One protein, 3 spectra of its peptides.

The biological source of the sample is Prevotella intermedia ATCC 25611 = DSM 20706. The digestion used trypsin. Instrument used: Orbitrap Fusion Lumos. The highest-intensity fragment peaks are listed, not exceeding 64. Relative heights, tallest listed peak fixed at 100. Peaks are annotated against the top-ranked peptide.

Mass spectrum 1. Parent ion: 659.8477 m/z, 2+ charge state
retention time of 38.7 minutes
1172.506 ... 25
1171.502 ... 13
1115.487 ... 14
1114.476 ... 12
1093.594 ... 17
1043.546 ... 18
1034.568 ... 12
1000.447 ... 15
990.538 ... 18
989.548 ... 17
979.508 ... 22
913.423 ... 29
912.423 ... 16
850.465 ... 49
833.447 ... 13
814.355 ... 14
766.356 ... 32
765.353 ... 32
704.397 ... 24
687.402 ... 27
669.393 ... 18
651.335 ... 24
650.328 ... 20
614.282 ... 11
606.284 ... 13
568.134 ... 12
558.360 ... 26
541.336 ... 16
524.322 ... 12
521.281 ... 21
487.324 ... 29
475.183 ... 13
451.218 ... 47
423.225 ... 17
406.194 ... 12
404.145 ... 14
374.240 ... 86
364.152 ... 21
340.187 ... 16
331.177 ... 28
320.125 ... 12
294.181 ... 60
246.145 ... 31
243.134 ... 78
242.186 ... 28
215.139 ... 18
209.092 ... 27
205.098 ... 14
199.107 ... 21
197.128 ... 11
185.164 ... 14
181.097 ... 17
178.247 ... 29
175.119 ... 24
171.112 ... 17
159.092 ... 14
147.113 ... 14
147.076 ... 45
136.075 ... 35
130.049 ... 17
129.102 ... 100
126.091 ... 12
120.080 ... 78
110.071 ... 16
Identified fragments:
y1-17: 130.049
imm. Y: 136.075
y1: 147.076
a2: 199.107
b2-18: 209.092
y2: 246.145
b3: 340.187
internal-YEA: 364.152
y3: 374.240
internal-LEY: 406.194
b4-18: 451.218
y4: 487.324
y5-17: 541.336
y5: 558.360
b5-18: 614.282
precursor-17^2+: 651.335
y6-18: 669.393
y6: 687.402
b7-18: 814.355
y7-17: 833.447
y7: 850.465
y8: 979.508
Best candidate: EPLEYEAIKVQ
How sure: 0.99

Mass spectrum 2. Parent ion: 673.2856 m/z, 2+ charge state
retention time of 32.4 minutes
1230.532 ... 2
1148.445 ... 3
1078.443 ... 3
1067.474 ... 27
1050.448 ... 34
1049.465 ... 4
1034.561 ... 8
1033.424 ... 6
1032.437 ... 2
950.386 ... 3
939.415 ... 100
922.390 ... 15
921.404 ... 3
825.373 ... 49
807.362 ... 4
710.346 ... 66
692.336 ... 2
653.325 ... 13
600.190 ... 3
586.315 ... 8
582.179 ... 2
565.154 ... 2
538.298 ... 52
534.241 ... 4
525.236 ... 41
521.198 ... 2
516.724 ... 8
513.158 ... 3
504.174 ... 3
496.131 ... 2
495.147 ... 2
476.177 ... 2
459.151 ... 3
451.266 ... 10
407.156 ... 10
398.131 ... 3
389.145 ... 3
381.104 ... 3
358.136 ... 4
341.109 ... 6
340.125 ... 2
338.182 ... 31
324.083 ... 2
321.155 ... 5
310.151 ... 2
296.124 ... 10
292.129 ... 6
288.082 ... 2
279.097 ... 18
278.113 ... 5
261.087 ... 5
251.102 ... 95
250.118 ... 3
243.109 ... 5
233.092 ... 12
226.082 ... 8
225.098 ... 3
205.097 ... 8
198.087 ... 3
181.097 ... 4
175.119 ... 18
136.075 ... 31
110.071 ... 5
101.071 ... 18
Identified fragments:
imm. Q: 101.071
imm. Y: 136.075
y1: 175.119
internal-QN: 243.109
a2: 251.102
b2-18: 261.087
b2: 279.097
internal-DGD: 288.082
internal-YQ: 292.129
y2-17: 321.155
y2: 338.182
internal-QND: 358.136
b3-18: 389.145
b3: 407.156
y3: 451.266
b4-17: 504.174
b4: 521.198
y9-18^2+: 525.236
y9^2+: 534.241
y4: 538.298
y5: 653.325
y6-18: 692.336
y6: 710.346
y7-18: 807.362
y7: 825.373
y8-18: 921.404
y8-17: 922.390
y8: 939.415
y9-18: 1049.465
y9-17: 1050.448
y9: 1067.474
y10: 1230.532
Best candidate: N[Deamidated]YQNDGDSIYR
How sure: 0.99

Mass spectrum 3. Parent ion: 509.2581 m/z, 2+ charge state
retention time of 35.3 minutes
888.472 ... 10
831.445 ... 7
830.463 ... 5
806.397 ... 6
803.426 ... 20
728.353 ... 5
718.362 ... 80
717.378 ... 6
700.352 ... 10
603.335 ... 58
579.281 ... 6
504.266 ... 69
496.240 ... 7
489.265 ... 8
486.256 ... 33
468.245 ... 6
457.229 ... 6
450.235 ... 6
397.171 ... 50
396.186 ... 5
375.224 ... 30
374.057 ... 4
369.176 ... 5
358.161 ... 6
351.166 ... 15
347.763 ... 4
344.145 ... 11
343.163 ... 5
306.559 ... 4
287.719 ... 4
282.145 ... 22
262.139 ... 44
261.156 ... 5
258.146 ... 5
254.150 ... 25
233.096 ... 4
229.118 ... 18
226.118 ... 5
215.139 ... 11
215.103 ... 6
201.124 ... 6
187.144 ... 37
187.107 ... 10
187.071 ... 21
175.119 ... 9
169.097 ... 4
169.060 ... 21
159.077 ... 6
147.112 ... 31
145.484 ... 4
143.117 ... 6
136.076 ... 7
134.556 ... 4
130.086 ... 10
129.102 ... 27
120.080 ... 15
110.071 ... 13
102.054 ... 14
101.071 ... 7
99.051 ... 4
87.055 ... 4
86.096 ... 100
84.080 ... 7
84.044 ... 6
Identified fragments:
imm. E-18: 84.044
imm. K-17: 84.080
imm. L/I: 86.096
a1: 102.054
y1-18: 129.102
y1-17: 130.086
y1: 147.112
a2: 159.077
b2-18: 169.060
b2: 187.071
internal-N[Deamidated]V-28: 187.107
internal-LN[Deamidated]-28: 201.124
internal-N[Deamidated]V: 215.103
internal-LN[Deamidated]: 229.118
y2: 262.139
b3-18: 282.145
internal-N[Deamidated]VE: 344.145
internal-ELD: 358.161
y3: 375.224
b4-18: 397.171
internal-LN[Deamidated]VE: 457.229
y4-18: 486.256
b5-18: 496.240
y4: 504.266
y5: 603.335
y6-18: 700.352
y6: 718.362
y7: 831.445
y8: 888.472
Best candidate: EGLN[Deamidated]VELDK
How sure: 0.99

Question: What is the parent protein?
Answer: succinate dehydrogenase (sdhA, A0A0S3UKA6).

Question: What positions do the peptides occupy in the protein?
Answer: NYQNDGDSIYR (87-97), EGLNVELDK (568-576), EPLEYEAIKVQ (644-654).

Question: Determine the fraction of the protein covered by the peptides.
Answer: 31 of 660 residues (5%).